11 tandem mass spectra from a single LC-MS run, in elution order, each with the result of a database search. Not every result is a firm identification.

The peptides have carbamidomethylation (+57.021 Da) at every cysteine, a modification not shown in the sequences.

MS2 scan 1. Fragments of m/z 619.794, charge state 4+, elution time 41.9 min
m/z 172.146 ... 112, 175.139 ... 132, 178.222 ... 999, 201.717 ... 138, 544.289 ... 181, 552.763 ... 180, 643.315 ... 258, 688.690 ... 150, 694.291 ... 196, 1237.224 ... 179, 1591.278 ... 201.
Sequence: GKSDPYHATSGALSPAK(+114.04)DCGSQK 0.60
Ions assigned: 552.763 (y_9^2); 643.315 (b_13^2); 694.291 (y_6)

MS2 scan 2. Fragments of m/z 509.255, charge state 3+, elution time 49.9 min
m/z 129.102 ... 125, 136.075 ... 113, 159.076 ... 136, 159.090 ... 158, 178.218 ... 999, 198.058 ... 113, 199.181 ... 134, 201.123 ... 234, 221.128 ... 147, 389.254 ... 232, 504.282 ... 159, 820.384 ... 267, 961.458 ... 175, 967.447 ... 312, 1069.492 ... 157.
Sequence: ASVSITFDNSDK(+114.04)K 0.90
Matched intensity: 36% | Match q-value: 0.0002 | From protein: Structural maintenance of chromosomes protein 2 (SMC2, O95347) | Protein's organism: Homo sapiens
Ions assigned: 129.102 (y_1-18); 159.076 (b_2); 389.254 (y_2); 504.282 (y_3); 820.384 (y_6); 967.447 (y_7)

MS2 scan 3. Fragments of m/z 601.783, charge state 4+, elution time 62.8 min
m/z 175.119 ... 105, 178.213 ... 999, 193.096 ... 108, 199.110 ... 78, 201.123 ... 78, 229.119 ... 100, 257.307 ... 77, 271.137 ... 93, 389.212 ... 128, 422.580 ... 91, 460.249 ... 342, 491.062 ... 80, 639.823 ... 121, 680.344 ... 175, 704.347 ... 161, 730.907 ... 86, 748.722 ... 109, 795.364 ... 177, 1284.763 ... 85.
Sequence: FMK(+114.04)SKPGAAM(+15.99)VEMADGYAVDR 0.35; or FM(+15.99)K(+114.04)SKPGAAMVEMADGYAVDR 0.25; or FM(+15.99)KSK(+114.04)PGAAMVEMADGYAVDR 0.25
These differ only in where the modification sits.
From protein: Heterogeneous nuclear ribonucleoprotein L (HNRNPL, P14866) | Protein's organism: Homo sapiens
Ions assigned (best match): 175.119 (y_1); 389.212 (y_3); 460.249 (y_4); 639.823 (b_11^2); 680.344 (y_6); 704.347 (b_12^2); 795.364 (y_7)

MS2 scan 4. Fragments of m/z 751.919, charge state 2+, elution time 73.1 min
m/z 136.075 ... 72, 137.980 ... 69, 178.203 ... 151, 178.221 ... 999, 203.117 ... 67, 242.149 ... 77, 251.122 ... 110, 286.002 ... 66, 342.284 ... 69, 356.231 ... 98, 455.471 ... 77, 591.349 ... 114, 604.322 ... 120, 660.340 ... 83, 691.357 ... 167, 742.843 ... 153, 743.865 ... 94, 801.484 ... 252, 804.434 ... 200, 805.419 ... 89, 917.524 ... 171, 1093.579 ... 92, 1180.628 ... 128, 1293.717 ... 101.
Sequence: ETLK(+114.04)LISGWVSR 0.90
Matched intensity: 18% | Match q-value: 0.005 | From protein: Exportin-1 (XPO1, O14980) | Protein's organism: Homo sapiens
Ions assigned: 604.322 (y_5); 691.357 (y_6); 804.434 (y_7); 917.524 (y_8)

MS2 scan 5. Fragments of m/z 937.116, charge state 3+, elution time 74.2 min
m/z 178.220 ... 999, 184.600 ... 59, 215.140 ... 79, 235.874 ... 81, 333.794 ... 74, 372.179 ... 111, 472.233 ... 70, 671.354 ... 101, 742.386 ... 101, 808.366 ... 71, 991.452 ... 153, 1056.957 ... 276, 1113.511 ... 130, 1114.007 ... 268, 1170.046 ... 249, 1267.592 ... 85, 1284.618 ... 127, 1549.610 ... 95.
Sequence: ELEVLLMCNK(+114.04)SYCAEIAHNVSSK 0.90
Matched intensity: 47% | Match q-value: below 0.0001 | From protein: Large ribosomal subunit protein eL32 (RPL32, P62910) | Protein's organism: Homo sapiens
Ions assigned: 215.140 (a_2); 372.179 (b_3); 671.354 (y_6); 742.386 (y_7); 991.452 (y_16^2); 1056.957 (y_17^2); 1113.511 (y_18^2); 1114.007 (y_18^2 isotope); 1170.046 (y_19^2)

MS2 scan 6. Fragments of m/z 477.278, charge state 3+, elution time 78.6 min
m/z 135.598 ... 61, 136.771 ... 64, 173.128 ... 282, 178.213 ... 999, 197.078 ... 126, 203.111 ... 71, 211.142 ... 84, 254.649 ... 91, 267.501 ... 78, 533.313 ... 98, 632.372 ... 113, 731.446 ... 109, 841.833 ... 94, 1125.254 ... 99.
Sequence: SLNAK(+114.04)AVVAALMK 0.90
Matched intensity: 25% | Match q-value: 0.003 | From protein: Signal recognition particle receptor subunit alpha (SRPRA, P08240) | Protein's organism: Homo sapiens
Ions assigned: 173.128 (a_2); 533.313 (y_5); 632.372 (y_6); 731.446 (y_7)

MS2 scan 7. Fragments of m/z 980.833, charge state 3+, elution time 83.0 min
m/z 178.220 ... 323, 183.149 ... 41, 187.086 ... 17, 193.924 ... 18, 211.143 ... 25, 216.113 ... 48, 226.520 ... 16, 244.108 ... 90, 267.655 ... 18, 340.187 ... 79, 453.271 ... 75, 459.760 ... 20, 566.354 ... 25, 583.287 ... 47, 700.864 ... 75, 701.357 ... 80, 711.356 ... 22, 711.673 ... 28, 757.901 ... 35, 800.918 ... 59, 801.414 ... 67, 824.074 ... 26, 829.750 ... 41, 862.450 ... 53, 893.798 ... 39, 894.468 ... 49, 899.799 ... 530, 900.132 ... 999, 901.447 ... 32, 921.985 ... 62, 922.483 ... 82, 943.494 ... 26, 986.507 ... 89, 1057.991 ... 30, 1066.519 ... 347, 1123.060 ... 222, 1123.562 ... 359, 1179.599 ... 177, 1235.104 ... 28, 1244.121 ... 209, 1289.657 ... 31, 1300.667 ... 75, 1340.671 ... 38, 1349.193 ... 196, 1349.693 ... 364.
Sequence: GWPLELLCEK(+114.04)SIGTANRPMGAGEALR 0.90
Matched intensity: 82% | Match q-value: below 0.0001 | From protein: Interleukin enhancer-binding factor 3 (ILF3, Q12906) | Protein's organism: Homo sapiens
Ions assigned: 216.113 (a_2); 244.108 (b_2); 340.187 (int(PLE)); 453.271 (int(PLEL)); 566.354 (int(PLELL)); 583.287 (b_5); 700.864 (y_14^2); 800.918 (y_16^2); 801.414 (y_16^2 isotope); 899.799 (y_24^3); 900.132 (y_24^3 isotope); 901.447 (y_9); 921.985 (y_17^2); 922.483 (y_17^2 isotope); 986.507 (y_18^2); 1066.519 (y_19^2); 1123.060 (y_20^2); 1123.562 (y_20^2 isotope); 1179.599 (y_21^2); 1235.104 (y_22-18^2); 1244.121 (y_22^2); 1300.667 (y_23^2); 1340.671 (b_10); 1349.193 (y_24^2); 1349.693 (y_24^2 isotope)

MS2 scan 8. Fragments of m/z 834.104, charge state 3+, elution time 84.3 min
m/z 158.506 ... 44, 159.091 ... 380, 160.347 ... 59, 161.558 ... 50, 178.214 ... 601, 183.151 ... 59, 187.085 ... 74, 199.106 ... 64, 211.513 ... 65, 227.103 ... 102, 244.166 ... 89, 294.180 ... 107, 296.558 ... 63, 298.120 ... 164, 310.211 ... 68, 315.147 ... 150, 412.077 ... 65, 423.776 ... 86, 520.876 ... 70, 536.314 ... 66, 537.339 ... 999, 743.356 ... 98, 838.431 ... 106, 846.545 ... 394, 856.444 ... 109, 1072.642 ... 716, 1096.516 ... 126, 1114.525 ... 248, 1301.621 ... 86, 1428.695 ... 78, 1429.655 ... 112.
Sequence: EK(+114.04)EELIEEWQPEPLVPPVPK 0.90
Matched intensity: 70% | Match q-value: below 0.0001 | From protein: Serine palmitoyltransferase 1 (SPTLC1, O15269) | Protein's organism: Homo sapiens
Ions assigned: 159.091 (imm W); 199.106 (int(PE-28)); 227.103 (int(PE)); 244.166 (y_2); 294.180 (int(VPP)); 310.211 (int(PLV)); 315.147 (int(WQ)); 423.776 (y_8^2); 537.339 (y_5); 743.356 (b_5); 838.431 (b_6-18); 846.545 (y_8); 856.444 (b_6); 1072.642 (y_10); 1096.516 (b_8-18); 1114.525 (b_8)

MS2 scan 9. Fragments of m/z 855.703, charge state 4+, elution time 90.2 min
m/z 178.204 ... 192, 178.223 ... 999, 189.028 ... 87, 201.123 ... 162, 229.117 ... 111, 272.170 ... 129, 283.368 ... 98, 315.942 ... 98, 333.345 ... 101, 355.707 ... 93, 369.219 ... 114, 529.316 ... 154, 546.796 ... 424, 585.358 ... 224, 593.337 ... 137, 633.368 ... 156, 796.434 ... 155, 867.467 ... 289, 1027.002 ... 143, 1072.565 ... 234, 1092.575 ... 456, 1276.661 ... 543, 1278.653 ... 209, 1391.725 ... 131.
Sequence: DIVHKPGPIVLTVAK(+114.04)CWDPSPQAYFTLPR 0.90
Matched intensity: 56% | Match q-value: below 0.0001 | From protein: Segment polarity protein dishevelled homolog DVL-2 (DVL2, O14641) | Protein's organism: Homo sapiens
Ions assigned: 201.123 (a_2); 229.117 (b_2); 272.170 (y_2); 546.796 (y_9^2); 585.358 (b_11^2); 593.337 (b_5); 633.368 (y_5); 796.434 (y_6); 867.467 (y_7); 1072.565 (b_18^2); 1092.575 (y_9); 1276.661 (y_11)

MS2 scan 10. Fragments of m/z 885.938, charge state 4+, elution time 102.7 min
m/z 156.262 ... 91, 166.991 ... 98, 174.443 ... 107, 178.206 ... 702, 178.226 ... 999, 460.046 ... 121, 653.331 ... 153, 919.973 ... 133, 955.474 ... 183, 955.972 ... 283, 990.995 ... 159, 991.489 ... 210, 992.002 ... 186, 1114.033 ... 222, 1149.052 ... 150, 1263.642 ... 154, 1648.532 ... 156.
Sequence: ATSNICTAQALLANMAAMFAIYHGSHGLEHIAR 0.60
Ions assigned: 919.973 (y_16^2); 955.474 (y_17^2); 955.972 (y_17^2 isotope); 990.995 (y_18^2); 991.489 (y_18^2 isotope); 1149.052 (y_21^2)

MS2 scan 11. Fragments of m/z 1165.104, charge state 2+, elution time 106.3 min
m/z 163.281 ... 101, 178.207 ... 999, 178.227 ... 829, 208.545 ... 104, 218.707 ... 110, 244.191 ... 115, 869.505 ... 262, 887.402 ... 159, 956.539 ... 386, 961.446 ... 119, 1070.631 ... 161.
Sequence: DGETLEELMK(+114.04)LSPEELLLR 0.60
Ions assigned: 869.505 (y_7); 887.402 (b_8); 956.539 (y_8)

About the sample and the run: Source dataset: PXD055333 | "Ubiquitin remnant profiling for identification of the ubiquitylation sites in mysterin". The specimen is from Homo sapiens. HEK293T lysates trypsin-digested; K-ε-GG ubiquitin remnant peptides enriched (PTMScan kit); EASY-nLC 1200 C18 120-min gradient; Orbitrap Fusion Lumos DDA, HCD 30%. Experimental condition: strain: HEK293T; material: cells; genotype: mysterin wild type overexpression; extract: K-ε-GG ubiquitin remnant peptide enrichment. Protease for the digest: trypsin. Mass spectrometer: Orbitrap Fusion Lumos. Fragmentation method: HCD.